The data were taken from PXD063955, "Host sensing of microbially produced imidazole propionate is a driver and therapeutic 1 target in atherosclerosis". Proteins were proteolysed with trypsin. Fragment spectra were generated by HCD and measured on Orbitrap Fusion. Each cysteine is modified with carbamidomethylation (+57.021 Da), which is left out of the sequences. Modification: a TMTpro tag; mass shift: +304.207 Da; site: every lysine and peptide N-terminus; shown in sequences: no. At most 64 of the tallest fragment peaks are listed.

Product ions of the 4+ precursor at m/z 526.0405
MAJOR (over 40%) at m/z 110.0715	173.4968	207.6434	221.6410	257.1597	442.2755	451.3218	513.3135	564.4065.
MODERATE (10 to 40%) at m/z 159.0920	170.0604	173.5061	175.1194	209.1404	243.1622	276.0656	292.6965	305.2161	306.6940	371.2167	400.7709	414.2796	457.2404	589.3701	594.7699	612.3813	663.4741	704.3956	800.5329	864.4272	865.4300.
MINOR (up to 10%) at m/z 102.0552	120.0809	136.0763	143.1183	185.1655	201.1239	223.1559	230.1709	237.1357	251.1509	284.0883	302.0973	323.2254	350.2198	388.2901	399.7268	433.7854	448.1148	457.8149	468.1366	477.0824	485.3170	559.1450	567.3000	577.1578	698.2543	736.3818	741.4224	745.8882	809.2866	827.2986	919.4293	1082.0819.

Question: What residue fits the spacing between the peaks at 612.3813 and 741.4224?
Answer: With a residue mass of 129.0426, glutamate (E) matches the gap of 129.0411.

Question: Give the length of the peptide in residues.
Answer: 13 amino acid residues.

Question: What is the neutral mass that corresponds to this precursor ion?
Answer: Neutral mass = 4 × (m/z − 1.00728) = 2100.133 Da.

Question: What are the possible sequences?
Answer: HAVEGDCDIHVLK, probability 99%

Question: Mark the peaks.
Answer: b1++ = 221.6410, y2 = 564.4065, b1 = 442.2755, imm(H) = 110.0715, y1 = 451.3218, b2++ = 257.1597, b2 = 513.3135, b8++ = 594.7699, y3 = 663.4741, a1 = 414.2796, whole tag = 305.2161, y4 = 800.5329, y4++ = 400.7709, b4++ = 371.2167, b3 = 612.3813, internal DC = 276.0656, b3++ = 306.6940, b6++ = 457.2404, internal HV-CO = 209.1404, internal IH = 251.1509, internal EGD-H2O = 284.0883, a2 = 485.3170, b4 = 741.4224, internal HV = 237.1357, internal EGD = 302.0973, y10-H2O++ = 736.3818, internal IH-CO = 223.1559, imm(E) = 102.0552, internal GDCD = 448.1148, internal IHV = 350.2198, b5++ = 399.7268

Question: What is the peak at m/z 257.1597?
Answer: The peak at m/z 257.1597 is the ion b2++, which here means the first 2 residues (HA), charge 2+.

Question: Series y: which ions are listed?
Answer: y1, y2, y3 and y4.